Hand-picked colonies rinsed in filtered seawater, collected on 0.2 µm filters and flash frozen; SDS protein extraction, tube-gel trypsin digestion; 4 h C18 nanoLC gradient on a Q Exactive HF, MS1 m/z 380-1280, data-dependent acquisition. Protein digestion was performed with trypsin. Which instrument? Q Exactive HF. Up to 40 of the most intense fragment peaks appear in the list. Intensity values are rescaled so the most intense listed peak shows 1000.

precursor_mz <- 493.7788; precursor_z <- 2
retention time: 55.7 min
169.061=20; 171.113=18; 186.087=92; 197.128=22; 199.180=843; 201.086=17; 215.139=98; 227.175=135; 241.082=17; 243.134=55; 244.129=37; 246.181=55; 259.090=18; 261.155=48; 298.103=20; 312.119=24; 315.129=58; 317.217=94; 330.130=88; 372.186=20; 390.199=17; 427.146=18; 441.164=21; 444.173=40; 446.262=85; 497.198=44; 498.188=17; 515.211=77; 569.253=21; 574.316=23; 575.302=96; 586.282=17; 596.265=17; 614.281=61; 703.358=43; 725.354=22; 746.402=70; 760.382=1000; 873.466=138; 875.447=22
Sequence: LIGQEEAVK (confident)
Mods: none
Precursor error: -1.4 ppm
Matched intensity: 79%
Backbone bonds with an ion: 7 of 8
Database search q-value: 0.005
Peak annotations: 246.181 = y2 +VK; 317.217 = y3 +A; 446.262 = y4 +E; 575.302 = y5 +E; 703.358 = y6 +Q; 760.382 = y7 +G; 873.466 = y8 +I; 227.175 = b2 +LI; 199.180 = a2; 171.113 = int IG; 186.087 = int GQ; 201.086 = int EA; 241.082 = int EE-18; 259.090 = int EE; 312.119 = int EEA-18; 315.129 = int GQE; 330.130 = int EEA; 444.173 = int GQEE